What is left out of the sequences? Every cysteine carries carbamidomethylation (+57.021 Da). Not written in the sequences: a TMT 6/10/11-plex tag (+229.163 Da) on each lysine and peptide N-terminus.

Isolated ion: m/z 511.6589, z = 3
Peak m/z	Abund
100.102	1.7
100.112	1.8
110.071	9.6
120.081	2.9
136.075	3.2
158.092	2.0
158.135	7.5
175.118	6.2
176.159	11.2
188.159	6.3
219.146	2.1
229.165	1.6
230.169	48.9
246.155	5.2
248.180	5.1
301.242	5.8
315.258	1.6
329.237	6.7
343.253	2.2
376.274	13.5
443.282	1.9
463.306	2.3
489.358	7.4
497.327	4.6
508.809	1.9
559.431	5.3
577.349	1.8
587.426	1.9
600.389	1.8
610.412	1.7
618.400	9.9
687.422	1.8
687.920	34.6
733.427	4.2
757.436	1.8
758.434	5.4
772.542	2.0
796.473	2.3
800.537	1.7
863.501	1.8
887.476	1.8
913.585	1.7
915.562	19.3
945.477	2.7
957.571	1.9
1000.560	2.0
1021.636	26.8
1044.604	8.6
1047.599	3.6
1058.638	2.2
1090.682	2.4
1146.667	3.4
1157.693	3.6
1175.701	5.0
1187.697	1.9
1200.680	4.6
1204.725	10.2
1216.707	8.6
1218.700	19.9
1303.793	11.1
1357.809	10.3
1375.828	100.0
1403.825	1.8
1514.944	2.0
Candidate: VNKDELK
Confidence in the match: secure
PTMs: only the fixed ones | Elemental formula: C60[13C]12H124N13[15N]3O19 | Theoretical neutral mass: 1531.9542 Da | Precursor mass error: +0.4 ppm | Intensity explained: 30% | Backbone bonds with an ion: 6 of 6 | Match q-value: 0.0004 | From protein: Enoyl reductase (ER) domain-containing protein (NEMVEDRAFT_v1g130055, A7SSL9) | Position in protein: 238-244 | Species: Nematostella vectensis | Order not shown by the fragments: none
Labelled peaks: 230.169 = intact tag | 301.242 = a1 | 329.237 = b1 | 376.274 = y1 | 443.282 = b2 | 489.358 = y2 | 600.389 = y3-H2O | 618.400 = y3 | 733.427 = y4 | 772.542 = a3 | 800.537 = b3 | 915.562 = b4 | 1044.604 = b5 | 1090.682 = y5 | 1157.693 = b6 | 1187.697 = y6-NH3 | 1204.725 = y6

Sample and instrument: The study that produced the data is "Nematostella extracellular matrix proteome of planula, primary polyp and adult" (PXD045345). The sample was taken from Nematostella vectensis. The study defines the extracellular matrix proteome (matrisome) of the sea anemone Nematostella vectensis and how it changes across life stages. Decellularized mesoglea from planula larvae (3 dpf), primary polyps (10 dpf) and adults was analysed in biological triplicates by TMT9plex quantitative proteomics with high pH fractionation. Sample details: material: decellularized mesoglea (extracellular matrix). Cleavage enzyme: trypsin. Measurements were performed with Q Exactive as the instrument.